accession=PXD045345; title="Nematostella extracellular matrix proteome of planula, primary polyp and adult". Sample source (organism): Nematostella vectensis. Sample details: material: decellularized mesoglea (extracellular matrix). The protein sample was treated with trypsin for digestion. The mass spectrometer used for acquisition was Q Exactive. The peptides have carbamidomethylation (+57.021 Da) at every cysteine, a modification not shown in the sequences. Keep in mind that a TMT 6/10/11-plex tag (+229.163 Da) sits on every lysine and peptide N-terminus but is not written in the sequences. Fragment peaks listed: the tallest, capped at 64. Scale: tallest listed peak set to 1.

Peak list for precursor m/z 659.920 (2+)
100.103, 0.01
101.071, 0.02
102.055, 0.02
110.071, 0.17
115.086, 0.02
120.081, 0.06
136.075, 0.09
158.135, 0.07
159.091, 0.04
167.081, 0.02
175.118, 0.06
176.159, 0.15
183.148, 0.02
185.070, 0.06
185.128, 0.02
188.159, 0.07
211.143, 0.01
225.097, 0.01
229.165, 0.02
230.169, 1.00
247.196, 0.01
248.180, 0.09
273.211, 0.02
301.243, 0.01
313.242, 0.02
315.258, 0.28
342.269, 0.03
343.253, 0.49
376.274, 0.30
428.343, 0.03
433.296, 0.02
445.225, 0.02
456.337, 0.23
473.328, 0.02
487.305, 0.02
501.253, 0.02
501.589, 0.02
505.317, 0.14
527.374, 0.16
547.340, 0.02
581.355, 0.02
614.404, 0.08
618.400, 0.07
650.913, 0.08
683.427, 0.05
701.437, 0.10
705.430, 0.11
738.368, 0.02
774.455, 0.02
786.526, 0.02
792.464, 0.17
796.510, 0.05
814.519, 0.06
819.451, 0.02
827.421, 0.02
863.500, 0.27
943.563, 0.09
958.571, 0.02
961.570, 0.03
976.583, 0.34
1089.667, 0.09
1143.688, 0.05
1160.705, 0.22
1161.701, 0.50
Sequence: IIASSIEK (very high, 99%)
PTMs: only the fixed ones
Calculated monoisotopic mass: 1317.8273 Da
Share of listed intensity explained: 66%
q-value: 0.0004
Source protein: PDZ domain-containing protein (NEMVEDRAFT_v1g239945, A7RQC8)
Position in protein: 740-747
Stretches of unproven order: none
Assignments: 376.274 y1 | 505.317 y2 | 618.400 y3 | 705.430 y4 | 792.464 y5 | 863.500 y6 | 976.583 y7 | 343.253 b1 | 456.337 b2 | 527.374 b3 | 614.404 b4 | 701.437 b5 | 814.519 b6 | 943.563 b7 | 487.305 y2-H2O | 774.455 y5-H2O | 958.571 y7-H2O | 683.427 b5-H2O | 796.510 b6-H2O | 315.258 a1 | 428.343 a2 | 786.526 a6 | 650.913 parent-H2O(2+) | 185.128 IA internal | 102.055 imm(E) | 230.169 intact tag